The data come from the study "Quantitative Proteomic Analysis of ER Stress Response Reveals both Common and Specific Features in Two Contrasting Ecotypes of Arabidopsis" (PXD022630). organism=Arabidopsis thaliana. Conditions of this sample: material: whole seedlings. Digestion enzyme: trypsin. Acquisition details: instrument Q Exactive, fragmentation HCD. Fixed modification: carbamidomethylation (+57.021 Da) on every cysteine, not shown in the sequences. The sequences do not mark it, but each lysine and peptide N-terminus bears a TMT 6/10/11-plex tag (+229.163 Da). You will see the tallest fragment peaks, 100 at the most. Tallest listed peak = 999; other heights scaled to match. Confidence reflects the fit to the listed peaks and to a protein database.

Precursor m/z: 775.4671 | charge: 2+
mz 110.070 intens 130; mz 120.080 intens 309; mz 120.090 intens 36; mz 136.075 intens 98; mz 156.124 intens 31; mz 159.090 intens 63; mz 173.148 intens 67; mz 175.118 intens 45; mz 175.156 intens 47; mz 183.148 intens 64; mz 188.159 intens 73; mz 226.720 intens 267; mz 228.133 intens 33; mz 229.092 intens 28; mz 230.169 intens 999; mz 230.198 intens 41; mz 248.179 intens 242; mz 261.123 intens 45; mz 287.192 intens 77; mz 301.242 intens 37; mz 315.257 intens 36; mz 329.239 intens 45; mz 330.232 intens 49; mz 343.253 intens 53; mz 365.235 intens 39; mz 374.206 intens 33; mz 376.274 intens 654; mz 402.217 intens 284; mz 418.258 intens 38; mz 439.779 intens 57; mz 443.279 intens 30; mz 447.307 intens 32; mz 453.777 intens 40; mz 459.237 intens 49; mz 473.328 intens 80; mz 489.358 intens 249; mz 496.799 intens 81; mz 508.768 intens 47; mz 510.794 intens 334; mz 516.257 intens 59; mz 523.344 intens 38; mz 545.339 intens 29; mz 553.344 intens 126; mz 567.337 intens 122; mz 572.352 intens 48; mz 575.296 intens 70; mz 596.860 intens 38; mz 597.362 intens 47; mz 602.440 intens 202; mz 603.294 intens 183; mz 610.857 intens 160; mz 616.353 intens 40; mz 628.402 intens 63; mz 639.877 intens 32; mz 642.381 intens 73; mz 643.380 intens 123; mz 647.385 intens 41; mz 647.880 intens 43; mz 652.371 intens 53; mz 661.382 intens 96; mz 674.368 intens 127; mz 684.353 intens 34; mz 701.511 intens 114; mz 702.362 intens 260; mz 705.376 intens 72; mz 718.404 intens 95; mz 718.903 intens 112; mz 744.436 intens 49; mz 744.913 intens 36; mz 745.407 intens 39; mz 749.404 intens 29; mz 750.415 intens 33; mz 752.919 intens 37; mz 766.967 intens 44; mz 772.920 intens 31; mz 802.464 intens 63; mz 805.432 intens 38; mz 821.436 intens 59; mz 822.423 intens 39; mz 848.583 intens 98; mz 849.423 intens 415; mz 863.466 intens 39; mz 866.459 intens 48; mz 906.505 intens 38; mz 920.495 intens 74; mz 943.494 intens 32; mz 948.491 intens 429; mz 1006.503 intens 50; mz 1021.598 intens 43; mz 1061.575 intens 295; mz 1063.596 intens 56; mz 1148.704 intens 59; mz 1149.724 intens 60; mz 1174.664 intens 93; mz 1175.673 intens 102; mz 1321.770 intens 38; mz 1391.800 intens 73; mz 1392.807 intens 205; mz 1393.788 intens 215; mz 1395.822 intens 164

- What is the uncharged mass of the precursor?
  1548.920 Da, found by subtracting 1.00728 from the m/z and multiplying the difference by 2.

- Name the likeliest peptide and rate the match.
  GDGGSVFVLIK - 99%

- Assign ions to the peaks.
  m/z 120.080: imm. F
m/z 230.169: tag ion
m/z 287.192: b1
m/z 376.274: y1
m/z 402.217: b2
m/z 459.237: b3
m/z 489.358: y2
m/z 516.257: b4
m/z 575.296: a5
m/z 602.440: y3
m/z 603.294: b5
m/z 674.368: a6
m/z 684.353: b6-18
m/z 701.511: y4
m/z 702.362: b6
m/z 766.967: precursor-17(2+)
m/z 821.436: a7
m/z 848.583: y5
m/z 849.423: b7
m/z 920.495: a8
m/z 948.491: b8
m/z 1061.575: b9
m/z 1148.704: y9
m/z 1149.724: y9+i
m/z 1174.664: b10
m/z 1175.673: b10+i

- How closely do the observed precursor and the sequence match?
  m/z calculated: 775.4713. Resulting error: -5.5 ppm.

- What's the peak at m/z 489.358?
  m/z 489.358 is labelled y2, which refers to the last 2 residues (IK), charge 1+.

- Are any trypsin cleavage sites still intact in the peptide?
  No, none.